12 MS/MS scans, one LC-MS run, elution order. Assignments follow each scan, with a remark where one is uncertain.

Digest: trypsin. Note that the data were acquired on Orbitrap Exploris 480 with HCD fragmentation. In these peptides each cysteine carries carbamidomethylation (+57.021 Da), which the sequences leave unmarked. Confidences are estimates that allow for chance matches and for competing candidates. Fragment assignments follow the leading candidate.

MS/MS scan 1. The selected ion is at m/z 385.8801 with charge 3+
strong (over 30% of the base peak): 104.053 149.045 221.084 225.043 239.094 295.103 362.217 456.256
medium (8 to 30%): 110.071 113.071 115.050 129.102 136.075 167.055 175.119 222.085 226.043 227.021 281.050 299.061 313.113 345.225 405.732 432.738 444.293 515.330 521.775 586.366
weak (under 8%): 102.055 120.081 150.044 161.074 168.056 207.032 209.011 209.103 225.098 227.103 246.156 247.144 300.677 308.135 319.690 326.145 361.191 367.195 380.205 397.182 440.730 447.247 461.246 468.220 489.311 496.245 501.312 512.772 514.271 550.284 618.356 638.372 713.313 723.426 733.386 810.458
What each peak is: none made
Rank 1: unassigned

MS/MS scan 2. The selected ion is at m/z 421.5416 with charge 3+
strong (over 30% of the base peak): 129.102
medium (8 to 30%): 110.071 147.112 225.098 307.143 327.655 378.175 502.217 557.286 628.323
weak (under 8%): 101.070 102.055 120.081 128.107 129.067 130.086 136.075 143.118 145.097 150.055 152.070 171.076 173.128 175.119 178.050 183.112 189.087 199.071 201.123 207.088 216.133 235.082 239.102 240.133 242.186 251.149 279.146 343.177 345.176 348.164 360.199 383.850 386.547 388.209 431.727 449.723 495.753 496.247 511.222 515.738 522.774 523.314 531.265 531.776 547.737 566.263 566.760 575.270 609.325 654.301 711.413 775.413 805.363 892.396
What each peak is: none made
Rank 1: no confident match

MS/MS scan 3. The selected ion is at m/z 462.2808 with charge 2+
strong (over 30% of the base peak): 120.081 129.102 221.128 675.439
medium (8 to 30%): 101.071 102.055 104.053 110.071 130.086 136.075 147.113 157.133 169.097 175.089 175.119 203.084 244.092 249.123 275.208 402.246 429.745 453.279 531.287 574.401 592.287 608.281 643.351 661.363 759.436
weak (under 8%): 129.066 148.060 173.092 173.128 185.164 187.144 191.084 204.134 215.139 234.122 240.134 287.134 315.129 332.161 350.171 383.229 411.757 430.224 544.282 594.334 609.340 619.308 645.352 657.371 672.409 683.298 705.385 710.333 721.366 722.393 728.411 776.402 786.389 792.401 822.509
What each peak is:
* 120.081 = immonium F
* 129.102 = y1-H2O
* 130.086 = y1-NH3
* 147.113 = y1
* 187.144 = TI-CO internal
* 215.139 = TI internal
* 221.128 = a2
* 249.123 = b2
* 275.208 = y2
* 332.161 = b3-H2O
* 350.171 = b3
* 411.757 = y7++
* 453.279 = p-H2O++
* 675.439 = y6
* 759.436 = b7-H2O
* 822.509 = y7
Rank 1: TFTISVKK, favoured

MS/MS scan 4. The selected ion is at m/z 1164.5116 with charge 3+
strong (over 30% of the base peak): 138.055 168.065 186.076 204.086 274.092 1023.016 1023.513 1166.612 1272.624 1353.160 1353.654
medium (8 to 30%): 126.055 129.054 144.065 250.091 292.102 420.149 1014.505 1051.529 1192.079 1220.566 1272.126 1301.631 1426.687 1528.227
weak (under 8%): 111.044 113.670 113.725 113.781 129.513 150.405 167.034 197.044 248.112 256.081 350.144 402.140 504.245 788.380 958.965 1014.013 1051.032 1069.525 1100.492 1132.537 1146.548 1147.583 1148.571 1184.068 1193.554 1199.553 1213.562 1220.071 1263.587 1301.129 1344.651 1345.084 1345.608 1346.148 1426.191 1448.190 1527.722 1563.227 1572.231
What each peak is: none made
Rank 1: no confident match

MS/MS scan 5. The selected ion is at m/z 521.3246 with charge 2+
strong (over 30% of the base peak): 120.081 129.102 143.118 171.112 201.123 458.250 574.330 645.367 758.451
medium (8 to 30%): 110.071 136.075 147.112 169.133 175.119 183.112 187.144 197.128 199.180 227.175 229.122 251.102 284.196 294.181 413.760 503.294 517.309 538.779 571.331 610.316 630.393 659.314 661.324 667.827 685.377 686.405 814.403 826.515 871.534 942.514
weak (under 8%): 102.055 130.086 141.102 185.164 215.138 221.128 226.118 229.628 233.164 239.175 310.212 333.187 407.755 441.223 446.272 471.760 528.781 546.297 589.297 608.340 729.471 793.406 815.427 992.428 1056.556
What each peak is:
* 143.118 = a2
* 171.112 = b2
* 175.119 = y1
* 284.196 = b3
* 333.187 = y3
* 446.272 = y4
* 503.294 = y5
* 574.330 = y6
* 645.367 = y7
* 758.451 = y8
* 871.534 = y9
Rank 1: AVLLAAGLGTR, probable
Calculated monoisotopic mass: 1040.6342 Da; Protein's organism: Bacteroides intestinalis
Likely interfering peptide: DLDYNKENLPWR, 3+, precursor 521.59. Ions: y3 458.250, y4 571.331, y5 685.377, y7 942.514, b8 992.428, y8 1056.556

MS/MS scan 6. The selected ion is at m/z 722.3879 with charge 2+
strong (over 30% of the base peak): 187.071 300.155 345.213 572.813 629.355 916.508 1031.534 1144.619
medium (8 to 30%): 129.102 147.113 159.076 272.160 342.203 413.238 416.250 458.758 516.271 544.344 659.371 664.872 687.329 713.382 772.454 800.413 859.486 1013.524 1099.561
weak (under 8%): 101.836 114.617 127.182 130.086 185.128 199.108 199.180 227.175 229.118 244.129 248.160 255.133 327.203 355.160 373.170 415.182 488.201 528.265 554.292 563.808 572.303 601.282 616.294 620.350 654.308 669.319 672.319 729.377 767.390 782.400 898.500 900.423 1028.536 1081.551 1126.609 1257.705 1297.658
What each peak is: none made
Rank 1: no peptide assigned

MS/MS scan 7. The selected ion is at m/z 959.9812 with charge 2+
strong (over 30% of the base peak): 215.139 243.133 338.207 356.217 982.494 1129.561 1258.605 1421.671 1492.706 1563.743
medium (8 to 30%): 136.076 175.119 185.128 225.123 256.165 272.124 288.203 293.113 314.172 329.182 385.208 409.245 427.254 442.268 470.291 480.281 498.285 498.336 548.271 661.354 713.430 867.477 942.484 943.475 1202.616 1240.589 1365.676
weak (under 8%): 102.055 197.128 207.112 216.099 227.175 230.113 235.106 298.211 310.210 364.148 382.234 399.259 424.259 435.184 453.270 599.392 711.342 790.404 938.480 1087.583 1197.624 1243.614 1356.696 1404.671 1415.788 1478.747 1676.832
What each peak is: none made
Rank 1: none found

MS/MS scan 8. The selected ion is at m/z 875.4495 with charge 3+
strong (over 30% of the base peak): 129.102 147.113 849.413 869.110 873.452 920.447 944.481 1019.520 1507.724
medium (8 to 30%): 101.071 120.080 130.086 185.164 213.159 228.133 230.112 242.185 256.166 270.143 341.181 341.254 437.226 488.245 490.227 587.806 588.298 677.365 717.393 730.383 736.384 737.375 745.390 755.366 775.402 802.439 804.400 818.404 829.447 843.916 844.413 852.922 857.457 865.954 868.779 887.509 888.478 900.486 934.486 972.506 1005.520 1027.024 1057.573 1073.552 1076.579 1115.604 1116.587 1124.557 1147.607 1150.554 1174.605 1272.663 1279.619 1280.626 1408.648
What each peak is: none made
Rank 1: none found
Some peaks fit a peptide that may have been co-isolated: IKVEEMVAGDIGCTVK, 2+, precursor 874.95. Ions: y1 147.113, b2 242.185, b3 341.254, y6 677.365, b6 730.383, b7 829.447, y8 849.413, b8 900.486, y9 920.447, y10 1019.520, y11 1150.554, y13 1408.648

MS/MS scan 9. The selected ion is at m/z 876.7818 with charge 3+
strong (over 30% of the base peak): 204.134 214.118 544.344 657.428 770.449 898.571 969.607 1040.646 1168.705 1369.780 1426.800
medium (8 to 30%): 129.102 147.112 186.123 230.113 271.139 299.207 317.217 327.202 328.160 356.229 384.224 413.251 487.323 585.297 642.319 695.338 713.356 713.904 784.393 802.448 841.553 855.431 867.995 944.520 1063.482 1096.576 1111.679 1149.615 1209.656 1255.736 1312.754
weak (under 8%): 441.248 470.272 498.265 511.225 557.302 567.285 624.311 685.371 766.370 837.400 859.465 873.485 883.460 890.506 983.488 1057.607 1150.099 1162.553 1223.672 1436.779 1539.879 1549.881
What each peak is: none made
Rank 1: not identified
Some peaks fit a peptide that may have been co-isolated: GGVIGGGSGAAAGAIIGGLIGK, 2+, precursor 877.00. Ions: y1 147.112, y2 204.134, b3 214.118, y3 317.217, b4 327.202, b5 384.224, b6 441.248, y5 487.323, b7 498.265, y6 544.344, b8 585.297, b9 642.319, y7 657.428, b10 713.356, b11 784.393, y9 841.553, b12 855.431, y10 898.571, y11 969.607, b14 983.488, y12 1040.646, b15 1096.576, y13 1111.679, y14 1168.705, b16 1209.656, y15 1255.736, y16 1312.754, y17 1369.780, y18 1426.800, b19 1436.779, y19 1539.879

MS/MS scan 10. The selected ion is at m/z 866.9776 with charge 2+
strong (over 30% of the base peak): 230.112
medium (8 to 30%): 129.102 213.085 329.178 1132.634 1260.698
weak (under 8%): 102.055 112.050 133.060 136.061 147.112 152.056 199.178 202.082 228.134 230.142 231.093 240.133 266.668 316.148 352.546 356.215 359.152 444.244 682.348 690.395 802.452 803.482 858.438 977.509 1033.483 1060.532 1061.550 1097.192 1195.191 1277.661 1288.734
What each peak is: none made
Rank 1: unidentified

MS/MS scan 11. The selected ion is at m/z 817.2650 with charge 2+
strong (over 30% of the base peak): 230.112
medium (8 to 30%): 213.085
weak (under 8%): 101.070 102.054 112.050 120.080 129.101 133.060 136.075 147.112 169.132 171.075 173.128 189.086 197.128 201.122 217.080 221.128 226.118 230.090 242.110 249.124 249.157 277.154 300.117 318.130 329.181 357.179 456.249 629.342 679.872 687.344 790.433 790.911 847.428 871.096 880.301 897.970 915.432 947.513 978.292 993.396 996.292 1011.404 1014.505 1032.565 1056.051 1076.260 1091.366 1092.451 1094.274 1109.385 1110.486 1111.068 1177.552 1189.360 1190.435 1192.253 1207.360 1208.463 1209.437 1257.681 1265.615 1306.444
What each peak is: none made
Rank 1: unidentified

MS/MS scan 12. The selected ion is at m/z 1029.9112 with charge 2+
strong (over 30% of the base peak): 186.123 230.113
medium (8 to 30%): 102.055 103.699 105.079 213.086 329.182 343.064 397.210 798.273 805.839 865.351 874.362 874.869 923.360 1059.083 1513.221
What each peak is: none made
Rank 1: no reliable match